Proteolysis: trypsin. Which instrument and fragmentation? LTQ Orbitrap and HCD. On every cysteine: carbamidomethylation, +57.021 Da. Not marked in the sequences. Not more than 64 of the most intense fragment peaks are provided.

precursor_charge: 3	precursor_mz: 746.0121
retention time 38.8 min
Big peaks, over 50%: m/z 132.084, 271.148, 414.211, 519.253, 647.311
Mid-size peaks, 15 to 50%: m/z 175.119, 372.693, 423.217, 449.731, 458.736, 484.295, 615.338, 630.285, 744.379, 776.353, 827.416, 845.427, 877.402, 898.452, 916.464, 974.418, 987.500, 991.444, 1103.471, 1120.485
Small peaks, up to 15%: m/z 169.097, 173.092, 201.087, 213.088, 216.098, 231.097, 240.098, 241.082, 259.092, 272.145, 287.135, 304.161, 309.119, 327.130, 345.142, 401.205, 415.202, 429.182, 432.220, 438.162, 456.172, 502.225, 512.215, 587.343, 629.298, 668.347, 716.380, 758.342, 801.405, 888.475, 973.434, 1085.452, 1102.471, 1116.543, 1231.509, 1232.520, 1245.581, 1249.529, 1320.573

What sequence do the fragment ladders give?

At charge 3+, a precursor m/z of 746.0121 gives a neutral mass of 2235.014 Da.

y series read C-terminus first; origin at water plus a proton (19.018):
y1 175.119: +156.101 = R
y2 304.161: +129.042 = E
y3 432.220: +128.059 = Q
y4 519.253: +87.033 = S
y5 647.311: +128.058 = Q
y6 776.353: +129.042 = E
y7 877.402: +101.049 = T
y8 991.444: +114.042 = N
y9 1120.485: +129.041 = E
y10 1249.529: +129.044 = E
y11 1320.573: +71.044 = A
MH+ exceeds the last y ion by 915.45, corresponding to residues not identified by this step

b ladder from the N-terminus, baseline proton = 1.007:
b? 484.295: +483.288 = residues not identified by this step
b? 615.338: +131.043 = M
b? 744.379: +129.041 = E
b? 845.427: +101.048 = T
b? 916.464: +71.037 = A
b? 987.500: +71.036 = A
b? 1116.543: +129.043 = E
b? 1245.581: +129.038 = E

That gives [483.288]METAAEENTEQSQER; these steps do not settle the rest.

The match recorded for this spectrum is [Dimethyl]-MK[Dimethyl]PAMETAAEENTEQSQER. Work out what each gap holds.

- [Dimethyl]-MK[Dimethyl]PA: calculated 483.288, observed 483.288
Peptide mass: 2235.015 Da (calculated).

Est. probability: 0.90
Annotated peaks: 414.211 [y3-H2O]; 132.084 [a1]; 647.311 [y5]; 519.253 [y4]; 827.416 [b7-H2O]; 744.379 [b6]; 776.353 [y6]; 916.464 [b8]; 991.444 [y8]; 423.217 [b7^2+]; 877.402 [y7]; 845.427 [b7]; 175.119 [y1]; 987.500 [b9]; 974.418 [y8-NH3]; 1120.485 [y9]; 615.338 [b5]; 484.295 [b4]; 449.731 [b8-H2O^2+]; 898.452 [b8-H2O]; 630.285 [y5-NH3]; 372.693 [b6^2+]; 458.736 [b8^2+]; 1249.529 [y10]; 1116.543 [b10]; 216.098 [internal NT]; 1102.471 [y9-H2O]; 201.087 [internal AE]; 327.130 [internal ENT-H2O]; 304.161 [y2]; 432.220 [y3]; 241.082 [internal EE-H2O]; 587.343 [a5]; 973.434 [y8-H2O]; 758.342 [y6-H2O]; 173.092 [internal TA]; 629.298 [y5-H2O]; 1232.520 [y10-H2O iso1]; 213.088 [internal ET-H2O]; 429.182 [internal PAME]; 502.225 [y4-NH3]; 231.097 [internal ET]; 345.142 [internal ENT]; 1320.573 [y11]; 169.097 [internal PA]; 1245.581 [b11]; 1231.509 [y10-H2O]; 287.135 [y2-NH3]; 716.380 [a6]; 259.092 [internal EE]